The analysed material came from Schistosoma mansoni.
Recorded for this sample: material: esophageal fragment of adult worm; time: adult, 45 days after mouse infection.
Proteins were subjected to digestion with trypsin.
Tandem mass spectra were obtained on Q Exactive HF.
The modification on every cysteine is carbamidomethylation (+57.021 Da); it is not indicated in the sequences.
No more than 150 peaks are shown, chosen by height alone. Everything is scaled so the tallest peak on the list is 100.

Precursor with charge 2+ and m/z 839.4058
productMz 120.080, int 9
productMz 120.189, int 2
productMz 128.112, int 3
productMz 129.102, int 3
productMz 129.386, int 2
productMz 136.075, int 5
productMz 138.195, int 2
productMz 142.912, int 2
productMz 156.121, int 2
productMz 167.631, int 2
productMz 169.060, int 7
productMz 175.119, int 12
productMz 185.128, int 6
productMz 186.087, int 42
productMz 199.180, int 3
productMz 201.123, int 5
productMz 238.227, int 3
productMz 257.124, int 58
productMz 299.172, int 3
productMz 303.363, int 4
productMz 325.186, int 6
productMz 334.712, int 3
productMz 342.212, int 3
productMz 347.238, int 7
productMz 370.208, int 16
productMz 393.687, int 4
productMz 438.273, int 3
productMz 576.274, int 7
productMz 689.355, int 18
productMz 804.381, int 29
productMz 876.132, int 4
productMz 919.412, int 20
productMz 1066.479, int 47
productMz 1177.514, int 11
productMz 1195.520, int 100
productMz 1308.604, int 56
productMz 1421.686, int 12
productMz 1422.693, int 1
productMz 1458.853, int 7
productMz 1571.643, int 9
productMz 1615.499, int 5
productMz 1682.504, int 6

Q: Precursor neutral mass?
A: 1676.797 Da, calculated as (m/z − 1.00728) × 2.

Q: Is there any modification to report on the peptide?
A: No.

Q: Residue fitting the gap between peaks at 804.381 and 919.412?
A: The spacing comes out at 115.031. That corresponds to aspartate (D), residue mass 115.027.

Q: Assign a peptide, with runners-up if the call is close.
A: GQALIEFDDINSAER
Certainty: firm, 99%
Alternative assignments: n/a

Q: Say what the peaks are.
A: 175.119 = y1 | 576.274 = y5 | 689.355 = y6 | 804.381 = y7 | 919.412 = y8 | 1066.479 = y9 | 1195.520 = y10 | 1308.604 = y11 | 1421.686 = y12 | 186.087 = b2 | 257.124 = b3 | 370.208 = b4 | 393.687 = y7-H2O^2+ | 1177.514 = y10-H2O | 169.060 = b2-NH3 | 342.212 = a4 | 185.128 = internal AL | 120.080 = immonium F | 1422.693 = y12 13C